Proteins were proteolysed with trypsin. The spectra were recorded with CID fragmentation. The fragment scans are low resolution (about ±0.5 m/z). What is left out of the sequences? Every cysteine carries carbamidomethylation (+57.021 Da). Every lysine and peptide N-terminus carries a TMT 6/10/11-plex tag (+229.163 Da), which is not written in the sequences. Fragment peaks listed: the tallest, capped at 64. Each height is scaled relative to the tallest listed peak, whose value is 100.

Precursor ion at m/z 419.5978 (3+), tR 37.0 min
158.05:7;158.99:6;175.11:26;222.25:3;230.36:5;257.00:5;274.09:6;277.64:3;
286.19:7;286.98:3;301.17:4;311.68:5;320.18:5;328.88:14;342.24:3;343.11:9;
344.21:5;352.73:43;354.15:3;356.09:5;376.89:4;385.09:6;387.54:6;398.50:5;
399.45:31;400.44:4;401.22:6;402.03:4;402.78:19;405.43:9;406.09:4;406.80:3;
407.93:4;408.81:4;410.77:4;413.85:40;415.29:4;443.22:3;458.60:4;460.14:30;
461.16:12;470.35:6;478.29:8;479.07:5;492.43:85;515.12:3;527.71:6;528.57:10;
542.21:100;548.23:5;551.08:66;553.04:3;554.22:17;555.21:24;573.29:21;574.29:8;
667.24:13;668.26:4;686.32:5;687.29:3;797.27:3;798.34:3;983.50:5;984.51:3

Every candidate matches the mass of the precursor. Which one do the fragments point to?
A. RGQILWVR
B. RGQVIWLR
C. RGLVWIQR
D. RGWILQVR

It is A, RGQILWVR.

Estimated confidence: 99%
Explained peaks: 158.05 -> y1-NH3 | 175.11 -> y1 | 274.09 -> y2 | 343.11 -> b4²⁺ | 399.45 -> b5²⁺ | 407.93 -> y6²⁺ | 413.85 -> precursor-H2O³⁺ | 415.29 -> a2 | 460.14 -> y3 | 461.16 -> y3 13C | 492.43 -> b6²⁺ | 542.21 -> b7²⁺ | 554.22 -> b3-NH3 | 573.29 -> y4 | 574.29 -> y4 13C | 667.24 -> b4-NH3 | 668.26 -> b4-NH3 13C | 686.32 -> y5 | 687.29 -> y5 13C | 983.50 -> b6 | 984.51 -> b6 13C